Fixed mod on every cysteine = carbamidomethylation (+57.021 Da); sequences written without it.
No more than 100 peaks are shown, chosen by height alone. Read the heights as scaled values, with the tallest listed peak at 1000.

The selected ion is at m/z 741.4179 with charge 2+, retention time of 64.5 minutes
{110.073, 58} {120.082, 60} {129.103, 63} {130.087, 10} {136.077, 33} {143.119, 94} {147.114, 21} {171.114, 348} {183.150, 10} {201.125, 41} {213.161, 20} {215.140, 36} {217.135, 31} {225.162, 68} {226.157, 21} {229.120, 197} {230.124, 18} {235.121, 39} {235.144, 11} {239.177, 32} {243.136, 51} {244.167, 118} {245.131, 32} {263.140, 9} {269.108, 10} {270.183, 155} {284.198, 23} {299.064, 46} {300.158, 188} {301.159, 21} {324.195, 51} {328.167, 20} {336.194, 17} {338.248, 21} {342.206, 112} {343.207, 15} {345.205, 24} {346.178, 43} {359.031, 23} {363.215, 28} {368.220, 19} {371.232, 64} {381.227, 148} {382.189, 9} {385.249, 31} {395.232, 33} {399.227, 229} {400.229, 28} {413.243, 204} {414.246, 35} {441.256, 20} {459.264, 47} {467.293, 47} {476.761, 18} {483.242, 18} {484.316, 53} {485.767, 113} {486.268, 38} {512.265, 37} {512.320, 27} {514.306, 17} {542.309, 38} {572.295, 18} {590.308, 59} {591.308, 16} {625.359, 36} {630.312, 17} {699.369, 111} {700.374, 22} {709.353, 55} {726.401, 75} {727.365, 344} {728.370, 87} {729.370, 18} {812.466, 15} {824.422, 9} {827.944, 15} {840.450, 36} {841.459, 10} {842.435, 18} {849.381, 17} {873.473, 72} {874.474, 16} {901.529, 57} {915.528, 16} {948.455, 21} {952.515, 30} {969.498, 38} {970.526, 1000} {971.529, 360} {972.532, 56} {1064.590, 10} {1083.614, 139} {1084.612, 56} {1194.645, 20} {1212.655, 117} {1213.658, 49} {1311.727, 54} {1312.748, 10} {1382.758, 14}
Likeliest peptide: VAVELPFTLMHPK (confidence 99%)
Modifications: none
Theoretical neutral mass: 1480.8112 Da
Precursor mass error: +6.8 ppm
Bonds covered: 12 of 12
Source protein: Beta-arrestin-1 (ARRB1, P49407)
Protein's organism: Homo sapiens
Residues whose order the peaks leave open: none
Matched peaks:
110.073  immonium H
120.082  immonium F
129.103  y(1)-H2O
130.087  y(1)-NH3
143.119  a(2)
147.114  y(1)
171.114  b(2)
201.125  internal VE-CO
215.140  internal TL
217.135  internal PF-CO
226.157  y(2)-H2O
229.120  internal VE
230.124  internal VE isotope
235.121  internal HP
243.136  internal EL
244.167  y(2)
245.131  internal PF
269.108  internal MH
270.183  b(3)
300.158  internal AVE
301.159  internal AVE isotope
324.195  internal VEL-H2O
328.167  internal PFT-H2O
342.206  internal VEL
343.207  internal VEL isotope
346.178  internal PFT
363.215  y(3)-H2O
371.232  a(4)
381.227  y(3)
399.227  b(4)
400.229  b(4) isotope
413.243  internal AVEL
414.246  internal AVEL isotope
459.264  internal LPFT
476.761  y(8)-H2O(2+)
483.242  internal TLMH
485.767  y(8)(2+)
486.268  y(8)(2+) isotope
512.265  y(4)
542.309  y(9)(2+)
590.308  internal PFTLM
591.308  internal PFTLM isotope
625.359  y(5)
726.401  y(6)
727.365  internal PFTLMH
728.370  internal PFTLMH isotope
729.370  internal PFTLMH 2nd isotope
873.473  y(7)
874.474  y(7) isotope
952.515  y(8)-H2O
970.526  y(8)
971.529  y(8) isotope
972.532  y(8) 2nd isotope
1083.614  y(9)
1084.612  y(9) isotope
1194.645  y(10)-H2O
1212.655  y(10)
1213.658  y(10) isotope
1311.727  y(11)
1382.758  y(12)

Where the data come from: Species: Homo sapiens. These are HCD spectra.